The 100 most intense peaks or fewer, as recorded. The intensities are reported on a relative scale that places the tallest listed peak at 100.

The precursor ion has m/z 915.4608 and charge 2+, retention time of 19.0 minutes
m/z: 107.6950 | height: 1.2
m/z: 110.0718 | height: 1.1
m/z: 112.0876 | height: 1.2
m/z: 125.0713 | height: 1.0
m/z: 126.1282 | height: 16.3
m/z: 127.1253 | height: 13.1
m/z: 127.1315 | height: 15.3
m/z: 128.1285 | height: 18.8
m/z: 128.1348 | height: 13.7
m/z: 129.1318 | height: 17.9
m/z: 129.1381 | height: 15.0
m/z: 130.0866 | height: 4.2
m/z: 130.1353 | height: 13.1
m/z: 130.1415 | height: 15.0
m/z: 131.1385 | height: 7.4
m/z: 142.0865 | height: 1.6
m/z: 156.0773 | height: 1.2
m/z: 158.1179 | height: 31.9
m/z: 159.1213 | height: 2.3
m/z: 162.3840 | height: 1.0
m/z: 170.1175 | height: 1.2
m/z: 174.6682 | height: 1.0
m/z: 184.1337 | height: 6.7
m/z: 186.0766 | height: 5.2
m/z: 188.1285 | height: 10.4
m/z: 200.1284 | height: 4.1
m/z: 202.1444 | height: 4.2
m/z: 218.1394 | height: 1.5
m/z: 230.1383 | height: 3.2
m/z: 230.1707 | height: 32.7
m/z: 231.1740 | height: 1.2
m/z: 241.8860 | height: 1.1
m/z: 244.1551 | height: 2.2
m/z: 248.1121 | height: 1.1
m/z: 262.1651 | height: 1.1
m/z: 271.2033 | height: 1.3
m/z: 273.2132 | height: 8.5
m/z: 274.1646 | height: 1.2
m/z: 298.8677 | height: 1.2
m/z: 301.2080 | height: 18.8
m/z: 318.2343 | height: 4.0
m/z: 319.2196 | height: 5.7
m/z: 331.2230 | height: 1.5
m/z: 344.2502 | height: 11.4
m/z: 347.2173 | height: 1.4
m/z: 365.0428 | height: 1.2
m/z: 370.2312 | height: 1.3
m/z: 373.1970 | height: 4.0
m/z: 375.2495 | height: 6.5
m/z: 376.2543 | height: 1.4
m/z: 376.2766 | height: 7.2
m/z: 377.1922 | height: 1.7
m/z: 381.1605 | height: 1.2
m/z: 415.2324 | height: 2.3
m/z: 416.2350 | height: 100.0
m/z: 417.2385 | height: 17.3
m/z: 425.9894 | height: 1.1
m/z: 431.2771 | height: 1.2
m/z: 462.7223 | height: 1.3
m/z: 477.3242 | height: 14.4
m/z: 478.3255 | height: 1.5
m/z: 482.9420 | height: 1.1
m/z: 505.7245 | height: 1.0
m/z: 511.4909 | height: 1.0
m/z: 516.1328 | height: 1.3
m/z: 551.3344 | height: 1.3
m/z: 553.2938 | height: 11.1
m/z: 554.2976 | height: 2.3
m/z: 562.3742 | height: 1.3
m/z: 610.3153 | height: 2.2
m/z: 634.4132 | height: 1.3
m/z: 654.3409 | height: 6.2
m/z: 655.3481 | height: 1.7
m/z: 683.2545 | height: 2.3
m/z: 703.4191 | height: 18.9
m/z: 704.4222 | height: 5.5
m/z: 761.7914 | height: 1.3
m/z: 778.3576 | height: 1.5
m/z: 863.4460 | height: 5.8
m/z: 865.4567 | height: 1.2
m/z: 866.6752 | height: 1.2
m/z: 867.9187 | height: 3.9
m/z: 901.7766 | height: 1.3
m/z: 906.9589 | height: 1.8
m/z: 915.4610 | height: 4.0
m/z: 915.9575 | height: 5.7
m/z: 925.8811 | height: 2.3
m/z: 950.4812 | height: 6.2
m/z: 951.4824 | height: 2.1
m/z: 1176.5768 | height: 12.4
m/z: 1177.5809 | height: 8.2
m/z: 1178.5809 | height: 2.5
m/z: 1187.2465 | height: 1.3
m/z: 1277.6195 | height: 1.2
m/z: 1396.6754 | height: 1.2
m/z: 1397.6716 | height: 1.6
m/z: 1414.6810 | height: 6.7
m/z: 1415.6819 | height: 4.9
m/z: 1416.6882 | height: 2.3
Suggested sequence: [TMT6plex]-AN[Deamidated]HTPESC[Carbamidomethyl]PETK[TMT6plex] (99%)
Modified residues: a TMT 6/10/11-plex tag on the N-terminus, deamidation on N2, carbamidomethylation on C8 and a TMT 6/10/11-plex tag on K12 | Error: +2.2 ppm | Intensity explained: 73% | Species: Mus musculus | Precursor neutral mass: 1828.907 Da | Order not fixed by the main ion series: P5-E6, P9-E10
Labelled peaks:
| m/z | ion |
|---|---|
| 416.2350 | b2 |
| 230.1707 | intact tag |
| 703.4191 | y4 |
| 128.1285 | reporter |
| 301.2080 | b1 |
| 129.1318 | reporter |
| 417.2385 | b2 iso1 |
| 126.1282 | reporter |
| 127.1315 | reporter |
| 129.1381 | reporter |
| 130.1415 | reporter |
| 477.3242 | y2 |
| 128.1348 | reporter |
| 127.1253 | reporter |
| 130.1353 | reporter |
| 1176.5768 | y8 |
| 553.2938 | b3 |
| 273.2132 | a1 |
| 1177.5809 | y8 iso1 |
| 131.1385 | reporter |
| 376.2766 | y1 |
| 1414.6810 | y10 |
| 654.3409 | b4 |
| 950.4812 | y6 |
| 863.4460 | y5 |
| 915.9575 | prec²⁺ iso1 |
| 704.4222 | y4 iso1 |
| 1415.6819 | y10 iso1 |
| 915.4610 | prec²⁺ |
| 1178.5809 | y8 iso2 |
| 554.2976 | b3 iso1 |
| 1416.6882 | y10 iso2 |
| 951.4824 | y6 iso1 |
| 655.3481 | b4 iso1 |
| 1397.6716 | y10-H2O iso1 |
| 478.3255 | y2 iso1 |
| 231.1740 | intact tag iso1 |
| 1396.6754 | y10-H2O |
| 1277.6195 | y9 |
| 110.0718 | Imm-H |

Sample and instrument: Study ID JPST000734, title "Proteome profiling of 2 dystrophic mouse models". The biological source of the sample is Mus musculus. Muscle cryosections lysed in SDS, filter-aided digestion with trypsin, TMT10plex labelling, IPG-IEF pH 3.7-4.9 peptide fractionation; nanoLC C18 with DMSO/formic acid gradient, Q Exactive data-dependent top-5 HCD. Experimental condition: strain: C57BL/6 background; material: tibialis anterior muscle; health: mixed: healthy and Duchenne muscular dystrophy models; time: 16 weeks of age; multiplexed genotypes: wild type, mdx, mdx52 (3 mice each); fraction: IEF fraction 51. The digest was prepared with trypsin. Acquisition details: instrument Q Exactive, fragmentation HCD.